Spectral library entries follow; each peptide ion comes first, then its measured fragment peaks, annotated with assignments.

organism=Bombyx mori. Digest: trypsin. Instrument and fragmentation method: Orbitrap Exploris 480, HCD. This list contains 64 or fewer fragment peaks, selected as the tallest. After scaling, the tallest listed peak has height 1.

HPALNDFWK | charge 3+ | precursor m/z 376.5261
120.081   0.98 <imm F>, 120.092   0.04, 129.103   0.20 <y1-18>, 130.066   0.12, 130.087   0.31 <y1-17>, 132.081   0.05,
134.097   0.06, 136.075   0.10, 141.103   0.05 <int(PA-28)>, 144.082   0.07, 147.113   0.37 <y1>, 158.060   0.04,
159.092   0.78 <imm W>, 162.092   0.35, 169.098   0.13 <int(PA)>, 170.061   0.13, 175.086   0.11, 185.093   0.08,
185.165   0.16, 187.087   0.04, 200.072   0.04, 203.120   0.03, 213.161   0.06, 230.078   0.05 <int(ND)>,
234.145   0.08, 235.120   0.80 <b2>, 249.123   0.06, 259.108   0.09, 260.151   0.06, 270.164   0.03,
277.121   0.04, 282.182   0.05 <int(PAL)>, 288.144   1.00 <b3-18>, 298.156   0.05, 306.157   0.97 <b3>, 314.113   0.06,
316.164   0.13 <y2-17>, 331.151   0.03, 331.198   0.27, 333.193   0.44 <y2>, 334.154   0.04 <int(FW)>, 391.247   0.05 <a4>,
401.231   0.06 <b4-18>, 419.241   0.21 <b4>, 478.267   0.07, 480.259   0.10 <y3>, 481.265   0.11, 494.227   0.06,
500.194   0.08, 501.201   0.08, 515.275   0.05 <b5-18>, 516.274   0.06, 533.284   0.03 <b5>, 565.299   0.08,
595.289   0.07 <y4>, 596.290   0.08, 613.281   0.09, 630.306   0.04 <b6-18>, 631.293   0.06, 632.290   0.07,
649.319   0.03, 675.299   0.08, 692.305   0.05 <y5-17>, 693.306   0.06
P(correct): 0.99

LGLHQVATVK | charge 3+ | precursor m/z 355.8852
114.103   0.04, 120.081   1.00, 128.107   0.04, 129.102   0.53 <y1-18>, 130.066   0.05, 130.086   0.48 <y1-17>,
133.043   0.04, 136.076   0.30, 143.118   0.27 <a2>, 147.113   0.62 <y1>, 155.094   0.05, 162.092   0.04,
171.113   0.06 <b2>, 173.129   0.09, 175.120   0.10, 183.149   0.04, 199.107   0.04, 201.124   0.04 <y4-17^2>,
207.113   0.39, 225.125   0.04, 228.286   0.04, 234.124   0.04, 244.131   0.04, 246.182   0.13 <y2>,
251.150   0.05, 254.154   0.05, 261.158   0.09, 266.125   0.11, 285.009   0.16, 286.010   0.39,
287.007   0.23, 290.162   0.16, 299.169   0.04 <int(QVA)>, 308.173   0.18 <int(GLH)>, 325.200   0.04, 339.218   0.09,
344.686   0.14, 347.229   0.05 <y3>, 359.030   0.12, 365.192   0.05 <int(HQV)>, 374.213   0.08, 376.182   0.04,
382.726   0.05 <y7-18^2>, 391.730   0.34 <y7^2>, 402.246   0.04, 418.266   0.11 <y4>, 428.216   0.06, 436.232   0.16 <int(GLHQ)>,
468.270   0.06 <y9-17^2>, 476.785   0.06 <y9^2>, 517.334   0.09 <y5>, 535.300   0.11, 549.318   0.08 <b5>, 591.315   0.09,
606.330   0.06, 615.382   0.05, 628.368   0.08 <y6-17>, 636.347   0.04, 645.395   0.20 <y6>, 688.366   0.17,
690.366   0.07, 707.386   0.10, 782.445   0.06 <y7>, 788.442   0.05
P(correct): 0.99

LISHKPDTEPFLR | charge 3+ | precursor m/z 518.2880
158.093   0.04 <y1-17>, 166.062   0.04, 167.093   0.03, 170.060   0.07, 173.128   0.02 <int(IS-28)>, 175.119   0.28 <y1>,
179.093   0.03, 185.092   0.03 <int(PD-28)>, 187.145   0.03, 192.089   0.02, 195.089   0.04, 197.104   0.12 <int(SH-28)>,
199.181   0.64 <a2>, 201.124   0.03 <int(IS)>, 207.088   0.05 <int(SH-18)>, 208.072   0.14, 213.088   0.05 <int(PD)>, 217.134   0.03 <b4-18^2>,
223.108   0.06, 225.098   0.75 <int(SH)>, 227.176   0.09 <b2>, 241.065   0.14, 245.128   0.05 <int(PF)>, 248.152   0.04,
266.162   0.16 <int(HK)>, 271.176   0.03 <y2-17>, 278.153   0.04, 288.203   0.05 <y2>, 297.671   0.04, 299.062   0.03,
299.137   0.03, 300.146   0.04, 320.172   0.04 <int(ISH-18)>, 338.183   0.04 <int(ISH)>, 353.194   0.16 <int(SHK)>, 404.228   0.03,
435.273   0.09 <y3>, 443.176   0.03 <int(PDTE)>, 466.276   0.04 <int(ISHK)>, 470.207   0.03, 472.289   0.03, 503.729   0.03,
509.733   0.03, 515.302   0.06 <y4-17>, 532.325   0.58 <y4>, 551.800   0.08 <y9^2>, 565.275   0.03, 594.332   0.02,
620.302   0.10, 635.352   0.03, 661.364   0.04 <y5>, 663.842   0.06 <y11^2>, 708.355   0.03, 720.388   0.03 <y12^2>,
762.415   0.22 <y6>, 795.365   0.04, 877.443   0.07 <y7>, 880.377   0.03, 919.449   0.03, 930.463   0.02,
956.483   0.04 <y8-18>, 974.496   1.00 <y8>, 1014.493   0.16, 1102.590   0.13 <y9>
P(correct): 0.99

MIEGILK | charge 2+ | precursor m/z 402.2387
86.090   0.01, 86.097   0.47 <imm L/I>, 86.103   0.01, 101.108   0.01 <imm K>, 102.055   0.01 <imm E>, 104.053   0.73 <imm M>,
106.049   0.01, 120.081   0.02, 124.113   0.01, 129.102   0.18 <y1-18>, 130.086   0.10 <y1-17>, 132.048   0.01,
143.118   0.05 <int(GI-28)>, 147.113   0.22 <y1>, 147.127   0.02, 169.134   0.02, 171.113   0.02 <int(GI)>, 172.116   0.37,
172.135   0.01, 175.119   0.04, 187.072   0.07 <int(EG)>, 199.180   0.01 <int(IL-28)>, 215.140   0.02 <int(IE-28)>, 217.137   1.00 <a2>,
227.176   0.01 <int(IL)>, 228.134   0.01, 228.282   0.02, 242.186   0.05 <y2-18>, 243.134   0.05 <int(IE)>, 243.164   0.01,
245.132   0.10 <b2>, 254.150   0.03, 260.197   0.31 <y2>, 272.160   0.05, 282.146   0.02 <int(IEG-18)>, 284.198   0.02 <int(GIL)>,
300.112   0.01, 300.156   0.34 <int(IEG)>, 373.283   0.02 <y3>, 378.239   0.01, 385.246   0.09, 413.240   0.09 <int(IEGI)>,
423.221   0.01, 430.303   0.14 <y4>, 431.195   0.02 <b4>, 496.275   0.01, 541.335   0.11 <y5-18>, 559.346   0.41 <y5>,
561.344   0.01, 569.327   0.01, 672.431   0.25 <y6>, 682.412   0.01, 839.387   0.01
P(correct): 0.99

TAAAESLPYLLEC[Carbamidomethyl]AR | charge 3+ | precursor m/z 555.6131
157.061   0.10, 158.093   0.07 <y1-17>, 159.091   0.18, 169.097   0.11, 169.134   0.06, 173.092   0.23 <b2>,
175.071   0.12, 175.119   0.34 <y1>, 197.129   0.06, 199.071   0.04, 199.181   0.16, 201.087   0.08,
209.056   0.06, 210.124   0.11, 215.139   0.07, 227.066   0.17, 227.176   0.05, 228.282   0.04,
233.129   0.22, 233.165   0.09, 240.135   0.05, 244.129   0.10 <b3>, 246.155   0.04 <y2>, 251.103   0.11,
261.124   0.15, 261.160   0.06, 262.138   0.11, 272.071   0.05, 277.119   0.09, 290.081   0.10,
300.065   0.05, 315.168   0.06 <b4>, 318.076   0.19, 322.187   0.21, 324.181   0.10, 343.165   0.07,
374.133   0.05, 374.208   0.06 <int(LPY)>, 375.223   0.07, 402.213   0.06, 406.187   0.18 <y3>, 419.241   0.42,
426.243   0.10, 451.229   0.05, 497.273   0.05, 511.257   0.04 <y8^2>, 513.231   0.04 <b6-18>, 519.277   0.09,
535.230   0.36 <y4>, 550.301   0.05, 589.351   0.09, 590.347   0.05, 626.321   0.10 <b7-18>, 631.292   0.05 <y5-17>,
644.329   0.06 <b7>, 647.353   1.00, 648.315   0.60 <y5>, 666.349   0.05, 761.398   0.39 <y6>, 794.421   0.31,
811.368   0.08, 884.559   0.06, 924.455   0.25 <y7>, 1021.512   0.25 <y8>
P(correct): 0.99